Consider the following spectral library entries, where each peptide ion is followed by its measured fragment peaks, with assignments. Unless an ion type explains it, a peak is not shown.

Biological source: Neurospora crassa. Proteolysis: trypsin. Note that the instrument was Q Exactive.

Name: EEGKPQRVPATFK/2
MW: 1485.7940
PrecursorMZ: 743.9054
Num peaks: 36
102.055 3 a1
120.081 12 imm(F)
129.103 100 y1-H2O
130.086 16 y1-NH3
141.102 4 internal-PA-CO
147.113 22 y1
169.097 10 internal-PA
186.124 56 internal-GK
231.097 8 a2
241.082 10 b2-H2O
252.134 2 internal-PAT-H2O
259.092 3 b2
270.145 2 internal-PAT
294.181 20 y2
395.230 6 y3
481.288 3 internal-PQRV
522.300 8 y9²⁺
537.787 3 b10-H2O²⁺
545.313 3 y5-H2O
563.321 16 y5
586.352 2 y10²⁺
588.310 3 b11-H2O²⁺
614.859 4 y11²⁺
734.899 12 prec-H2O²⁺
825.414 9 b7
896.487 9 a8
897.486 9 a8 isotope
924.486 8 b8
1025.584 8 y9-H2O
1026.563 4 y9-NH3
1043.601 68 y9
1064.577 2 a10
1092.562 7 b10
1175.599 7 b11-H2O
1193.610 4 b11
1228.699 3 y11
Match confidence: 99%